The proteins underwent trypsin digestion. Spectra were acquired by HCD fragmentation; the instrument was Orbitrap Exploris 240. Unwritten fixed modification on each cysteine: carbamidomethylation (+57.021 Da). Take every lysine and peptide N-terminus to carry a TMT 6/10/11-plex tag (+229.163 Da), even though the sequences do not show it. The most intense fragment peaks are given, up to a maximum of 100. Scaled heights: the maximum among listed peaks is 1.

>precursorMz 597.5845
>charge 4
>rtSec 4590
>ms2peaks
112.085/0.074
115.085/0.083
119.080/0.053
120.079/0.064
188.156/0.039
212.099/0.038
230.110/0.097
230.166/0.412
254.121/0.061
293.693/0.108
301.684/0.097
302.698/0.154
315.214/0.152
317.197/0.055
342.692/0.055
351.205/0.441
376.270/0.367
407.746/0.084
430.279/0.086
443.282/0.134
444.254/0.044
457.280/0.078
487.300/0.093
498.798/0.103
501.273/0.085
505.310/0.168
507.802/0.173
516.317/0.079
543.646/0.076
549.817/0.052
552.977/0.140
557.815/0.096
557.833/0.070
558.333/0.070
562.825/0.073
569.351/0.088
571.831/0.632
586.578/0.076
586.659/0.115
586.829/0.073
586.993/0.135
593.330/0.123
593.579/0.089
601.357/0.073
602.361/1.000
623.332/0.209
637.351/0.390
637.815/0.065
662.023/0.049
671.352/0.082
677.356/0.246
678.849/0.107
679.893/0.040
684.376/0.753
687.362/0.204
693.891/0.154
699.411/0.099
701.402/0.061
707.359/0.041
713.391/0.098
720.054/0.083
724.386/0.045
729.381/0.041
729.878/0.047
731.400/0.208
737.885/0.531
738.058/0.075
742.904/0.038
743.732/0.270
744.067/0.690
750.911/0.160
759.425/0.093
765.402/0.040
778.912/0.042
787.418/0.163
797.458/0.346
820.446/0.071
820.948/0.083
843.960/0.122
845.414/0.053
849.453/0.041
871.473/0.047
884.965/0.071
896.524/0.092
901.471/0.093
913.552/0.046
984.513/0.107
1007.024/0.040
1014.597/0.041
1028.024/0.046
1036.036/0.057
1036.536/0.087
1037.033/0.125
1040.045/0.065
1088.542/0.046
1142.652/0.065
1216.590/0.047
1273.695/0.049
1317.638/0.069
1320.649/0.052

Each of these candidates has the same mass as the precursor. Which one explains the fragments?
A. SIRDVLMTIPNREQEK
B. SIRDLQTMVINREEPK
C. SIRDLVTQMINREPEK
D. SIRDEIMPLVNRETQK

C
Tally of matched b and y ions: 13 for A, 22 for B, 30 for C and 9 for D.

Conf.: confident
Identified fragments:
376.270  y1
505.310  y2
602.361  y3
301.684  y3²⁺
731.400  y4
444.254  y5²⁺
501.273  y6²⁺
557.815  y7²⁺
623.332  y8²⁺
687.362  y9²⁺
737.885  y10²⁺
787.418  y11²⁺
843.960  y12²⁺
901.471  y13²⁺
317.197  b1
430.279  b2
293.693  b3²⁺
701.402  b4
351.205  b4²⁺
407.746  b5²⁺
913.552  b6
457.280  b6²⁺
1014.597  b7
507.802  b7²⁺
1142.652  b8
571.831  b8²⁺
1273.695  b9
637.351  b9²⁺
693.891  b10²⁺
750.911  b11²⁺
552.977  b12³⁺
671.352  b15³⁺
487.300  y2-H2O
713.391  y4-H2O
984.513  y6-NH3
678.849  y9-NH3²⁺
778.912  y11-NH3²⁺
569.351  b3-NH3
684.376  b4-NH3
342.692  b4-NH3²⁺
797.458  b5-NH3
896.524  b6-NH3
498.798  b7-H2O²⁺
562.825  b8-H2O²⁺
820.446  b12-NH3²⁺
884.965  b13-NH3²⁺
593.330  precursor-NH3⁴⁺
212.099  int TQ-H2O
230.110  int TQ
112.085  imm. R-NH3
230.166  intact tag
593.579  precursor-NH3⁴⁺ iso1
820.948  b12-NH3²⁺ iso1